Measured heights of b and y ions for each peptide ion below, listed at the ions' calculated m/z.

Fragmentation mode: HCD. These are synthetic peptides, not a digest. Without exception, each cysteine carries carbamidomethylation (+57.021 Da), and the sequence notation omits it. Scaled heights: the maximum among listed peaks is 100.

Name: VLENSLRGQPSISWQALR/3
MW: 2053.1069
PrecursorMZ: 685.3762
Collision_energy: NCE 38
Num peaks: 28
175.119 44 y1+
213.160 41 b2+
288.203 6 y2+
359.240 15 y3+
487.299 20 y4+
499.275 2 b9++
529.293 4 y9++
673.378 25 y5+
691.375 4 b13++
699.884 4 y12++
756.426 10 y13++
760.410 65 y6+
799.942 14 y14++
812.462 5 b7+
848.444 11 b15++
856.963 50 y15++
869.484 5 b8+
873.494 22 y7+
921.484 100 y16++
960.526 20 y8+
978.026 32 y17++
997.543 17 b9+
1057.579 54 y9+
1181.627 3 b11+
1185.637 3 y10+
1242.659 18 y11+
1381.743 4 b13+
1511.844 1 y13+

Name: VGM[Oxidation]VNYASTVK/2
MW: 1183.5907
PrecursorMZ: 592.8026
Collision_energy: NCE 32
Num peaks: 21
147.113 22 y1+
157.097 18 b2+
246.181 11 y2+
304.133 64 b3+
347.229 13 y3+
391.706 1 y7++
403.201 7 b4+
434.261 31 y4+
441.240 1 y8++
505.298 41 y5+
514.758 18 y9++
517.244 5 b5+
543.268 7 y10++
668.361 40 y6+
680.307 2 b6+
751.344 2 b7+
782.404 100 y7+
881.473 76 y8+
939.424 1 b9+
1028.508 7 y9+
1085.530 29 y10+

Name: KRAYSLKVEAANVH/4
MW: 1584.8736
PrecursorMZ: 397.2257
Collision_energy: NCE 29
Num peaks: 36
143.105 1 b2++
156.077 100 y1+
178.624 1 b3++
220.616 3 y4++
255.145 18 y2+
256.135 3 y5++
260.156 1 b4++
283.176 1 b7+++
285.203 1 b2+
316.199 1 b8+++
356.240 1 b3+
360.214 6 b6++
369.188 23 y3+
370.190 4 y7++
382.893 2 b10+++
424.261 8 b7++
434.238 11 y8++
440.225 32 y4+
444.586 1 b12+++
473.795 4 b8++
486.600 5 y13+++
490.780 4 y9++
511.262 25 y5+
519.304 2 b4+
534.296 10 y10++
538.317 4 b9++
573.835 5 b10++
606.336 2 b5+
609.354 7 b11++
615.828 1 y11++
640.305 13 y6+
666.375 7 b12++
719.420 19 b6+
739.373 9 y7+
847.515 2 b7+
867.468 2 y8+